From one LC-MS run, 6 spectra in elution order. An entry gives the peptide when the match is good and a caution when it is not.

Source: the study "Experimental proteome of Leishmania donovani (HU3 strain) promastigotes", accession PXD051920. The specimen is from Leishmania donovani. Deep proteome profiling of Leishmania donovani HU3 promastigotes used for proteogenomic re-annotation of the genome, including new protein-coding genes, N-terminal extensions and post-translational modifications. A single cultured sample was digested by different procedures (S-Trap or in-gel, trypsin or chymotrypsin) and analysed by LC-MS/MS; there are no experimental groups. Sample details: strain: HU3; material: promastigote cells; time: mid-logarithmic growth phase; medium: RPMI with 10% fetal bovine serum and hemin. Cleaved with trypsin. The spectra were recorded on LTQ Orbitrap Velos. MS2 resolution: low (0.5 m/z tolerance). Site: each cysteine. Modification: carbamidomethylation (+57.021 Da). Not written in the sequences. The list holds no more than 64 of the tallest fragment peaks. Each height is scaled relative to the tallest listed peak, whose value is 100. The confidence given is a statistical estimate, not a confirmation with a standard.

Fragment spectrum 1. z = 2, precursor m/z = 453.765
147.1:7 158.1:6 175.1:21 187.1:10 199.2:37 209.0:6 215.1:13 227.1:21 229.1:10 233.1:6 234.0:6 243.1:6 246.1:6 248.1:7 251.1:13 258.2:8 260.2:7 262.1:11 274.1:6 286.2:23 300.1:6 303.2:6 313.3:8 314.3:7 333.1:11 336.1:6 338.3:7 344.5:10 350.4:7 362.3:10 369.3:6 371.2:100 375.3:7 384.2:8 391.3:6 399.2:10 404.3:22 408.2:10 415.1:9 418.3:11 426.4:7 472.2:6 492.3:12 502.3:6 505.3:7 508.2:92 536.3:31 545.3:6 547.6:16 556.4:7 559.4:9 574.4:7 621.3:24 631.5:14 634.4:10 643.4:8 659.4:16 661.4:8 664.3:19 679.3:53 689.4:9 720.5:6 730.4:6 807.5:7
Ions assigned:
y1	175.1
y2	274.1
y3	371.2
y4	508.2
y5	621.3
y7	807.5
y7(2+)	404.3
b3	286.2
b4	399.2
b5	536.3
y1-NH3	158.1
a3	258.2
Shortlist:
1. VGEIHPVR, probability 0.99
Backbone bonds with an ion: 6 of 7
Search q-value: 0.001
Protein match: inorganic diphosphatase (CGC20_30685, A0A3S7WRH5)
Protein's organism: Leishmania donovani

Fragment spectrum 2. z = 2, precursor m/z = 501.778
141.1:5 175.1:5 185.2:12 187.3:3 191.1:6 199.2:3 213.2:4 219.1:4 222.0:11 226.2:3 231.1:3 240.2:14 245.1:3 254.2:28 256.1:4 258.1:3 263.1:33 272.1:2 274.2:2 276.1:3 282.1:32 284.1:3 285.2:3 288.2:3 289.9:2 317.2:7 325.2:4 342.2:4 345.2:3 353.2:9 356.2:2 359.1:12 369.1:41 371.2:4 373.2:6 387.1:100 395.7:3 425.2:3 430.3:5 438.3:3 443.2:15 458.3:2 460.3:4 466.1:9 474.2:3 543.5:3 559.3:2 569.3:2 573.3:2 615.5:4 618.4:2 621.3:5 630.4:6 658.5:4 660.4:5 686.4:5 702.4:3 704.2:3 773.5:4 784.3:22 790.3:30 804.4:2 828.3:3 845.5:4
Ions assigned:
y1	175.1
y3	317.2
y6	630.4
y7	790.3
b2	213.2
b3	373.2
b6	686.4
y4-NH3	371.2
a2	185.2
a3	345.2
a4	474.2
Shortlist:
1. LVCELAAAR, probability 0.55

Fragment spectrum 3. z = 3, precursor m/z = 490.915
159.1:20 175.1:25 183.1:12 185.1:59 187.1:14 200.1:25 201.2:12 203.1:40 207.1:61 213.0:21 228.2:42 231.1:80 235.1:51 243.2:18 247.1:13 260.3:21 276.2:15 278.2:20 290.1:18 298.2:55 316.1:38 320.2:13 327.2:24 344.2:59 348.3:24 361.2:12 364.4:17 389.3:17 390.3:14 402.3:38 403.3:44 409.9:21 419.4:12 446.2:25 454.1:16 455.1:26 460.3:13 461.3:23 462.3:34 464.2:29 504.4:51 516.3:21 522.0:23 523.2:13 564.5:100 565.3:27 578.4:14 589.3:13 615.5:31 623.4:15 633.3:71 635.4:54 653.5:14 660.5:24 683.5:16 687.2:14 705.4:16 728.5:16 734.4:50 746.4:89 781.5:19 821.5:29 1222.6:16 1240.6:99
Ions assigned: nothing assigned
Shortlist: unassigned

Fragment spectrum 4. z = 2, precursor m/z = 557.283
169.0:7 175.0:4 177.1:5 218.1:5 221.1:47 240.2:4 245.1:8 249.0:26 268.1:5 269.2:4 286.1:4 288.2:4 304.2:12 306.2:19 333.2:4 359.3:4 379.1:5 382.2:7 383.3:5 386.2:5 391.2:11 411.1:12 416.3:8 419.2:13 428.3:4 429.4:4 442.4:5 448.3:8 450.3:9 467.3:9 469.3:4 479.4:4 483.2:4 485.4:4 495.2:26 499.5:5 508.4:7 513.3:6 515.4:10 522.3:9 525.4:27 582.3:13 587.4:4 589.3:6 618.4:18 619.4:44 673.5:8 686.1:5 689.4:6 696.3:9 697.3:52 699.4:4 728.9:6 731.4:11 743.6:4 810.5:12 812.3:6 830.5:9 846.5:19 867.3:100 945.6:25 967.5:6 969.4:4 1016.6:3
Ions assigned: nothing assigned
Shortlist: no reliable match

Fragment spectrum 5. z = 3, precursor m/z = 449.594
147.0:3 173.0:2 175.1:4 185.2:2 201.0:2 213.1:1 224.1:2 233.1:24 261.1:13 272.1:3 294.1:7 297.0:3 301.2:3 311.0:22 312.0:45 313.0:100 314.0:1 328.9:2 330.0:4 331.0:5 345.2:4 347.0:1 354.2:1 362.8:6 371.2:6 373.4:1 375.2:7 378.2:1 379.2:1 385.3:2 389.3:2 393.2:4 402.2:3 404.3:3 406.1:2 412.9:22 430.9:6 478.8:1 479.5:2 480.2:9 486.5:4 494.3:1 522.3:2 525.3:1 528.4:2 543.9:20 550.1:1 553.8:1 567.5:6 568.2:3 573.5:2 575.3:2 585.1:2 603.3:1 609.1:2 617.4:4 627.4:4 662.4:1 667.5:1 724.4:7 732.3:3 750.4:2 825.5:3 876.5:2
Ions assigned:
y1	147.0
y3	301.2
y7	724.4
y8	825.5
y10(2+)	543.9
y11(2+)	617.4
b2	261.1
b3	375.2
b5(2+)	312.0
a2	233.1
Shortlist:
1. LFNFTGPLRPGK, probability 0.99
Backbone bonds with an ion: 7 of 11
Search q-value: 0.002
Protein match: Methionine aminopeptidase (CGC20_9060, A0A3S7WVI9)
Protein's organism: Leishmania donovani

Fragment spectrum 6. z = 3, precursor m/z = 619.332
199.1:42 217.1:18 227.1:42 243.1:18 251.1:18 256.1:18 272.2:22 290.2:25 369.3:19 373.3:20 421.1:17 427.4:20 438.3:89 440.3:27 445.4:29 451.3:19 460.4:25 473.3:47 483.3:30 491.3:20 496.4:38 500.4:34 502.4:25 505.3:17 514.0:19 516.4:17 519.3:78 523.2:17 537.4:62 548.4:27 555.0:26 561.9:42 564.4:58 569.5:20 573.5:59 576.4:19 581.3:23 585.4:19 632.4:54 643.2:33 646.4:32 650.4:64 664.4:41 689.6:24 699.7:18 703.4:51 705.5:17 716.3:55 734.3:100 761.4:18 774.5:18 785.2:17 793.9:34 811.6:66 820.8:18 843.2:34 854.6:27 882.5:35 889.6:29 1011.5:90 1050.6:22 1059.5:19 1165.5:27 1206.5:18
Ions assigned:
y5	519.3
y6	632.4
y7	703.4
y8	774.5
y9	889.6
y9(2+)	445.4
b3	256.1
b4	369.3
b5	440.3
b9	854.6
b15(2+)	734.3
y4-NH3	373.3
Shortlist:
1. AAILADGNQLDAALEAATK, probability 0.99
Backbone bonds with an ion: 10 of 18
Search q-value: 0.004
Protein match: Tetratricopeptide repeat family protein (CGC20_15725, A0A3S5H5A3)
Protein's organism: Leishmania donovani